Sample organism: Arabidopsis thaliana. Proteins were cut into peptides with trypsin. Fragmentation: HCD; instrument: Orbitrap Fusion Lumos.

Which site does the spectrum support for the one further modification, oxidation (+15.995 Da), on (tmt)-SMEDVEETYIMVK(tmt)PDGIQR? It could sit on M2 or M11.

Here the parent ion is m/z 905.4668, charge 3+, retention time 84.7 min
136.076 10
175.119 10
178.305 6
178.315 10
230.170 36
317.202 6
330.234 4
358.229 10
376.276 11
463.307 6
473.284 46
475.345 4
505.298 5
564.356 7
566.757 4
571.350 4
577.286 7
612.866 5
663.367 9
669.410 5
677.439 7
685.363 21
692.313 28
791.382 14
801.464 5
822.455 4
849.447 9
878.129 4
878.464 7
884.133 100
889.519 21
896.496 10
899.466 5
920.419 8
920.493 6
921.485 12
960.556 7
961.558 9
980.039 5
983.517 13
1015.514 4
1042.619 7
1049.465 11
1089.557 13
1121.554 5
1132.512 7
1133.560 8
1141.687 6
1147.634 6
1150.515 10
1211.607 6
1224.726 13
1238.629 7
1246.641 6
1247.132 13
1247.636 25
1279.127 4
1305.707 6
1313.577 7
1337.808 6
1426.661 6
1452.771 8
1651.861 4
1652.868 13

M11 accounts for b(4) at 692.313, b(5) at 791.382 and b(7) at 1049.465, which M2 cannot do. The peptide is (tmt)-SMEDVEETYIM(ox)VK(tmt)PDGIQR; the site is M11.

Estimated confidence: 99%
Ions assigned: 136.08: imm(Y), 175.12: y(1), 230.17: intact tag, 317.20: b(1), 473.28: y(4), 571.35: y(8)(2+), 577.29: b(3), 669.41: int VK(tmt)PD, 685.36: y(6), 692.31: b(4), 791.38: b(5), 884.13: parent-CH4SO(3+), 899.47: parent-H2O(3+), 920.42: b(6), 1015.51: b(13)(2+), 1042.62: y(7), 1049.47: b(7), 1121.55: b(15)(2+), 1132.51: b(8)-H2O, 1141.69: y(8), 1150.52: b(8), 1224.73: y(9)-CH4SO, 1313.58: b(9), 1337.81: y(10)-CH4SO, 1426.66: b(10)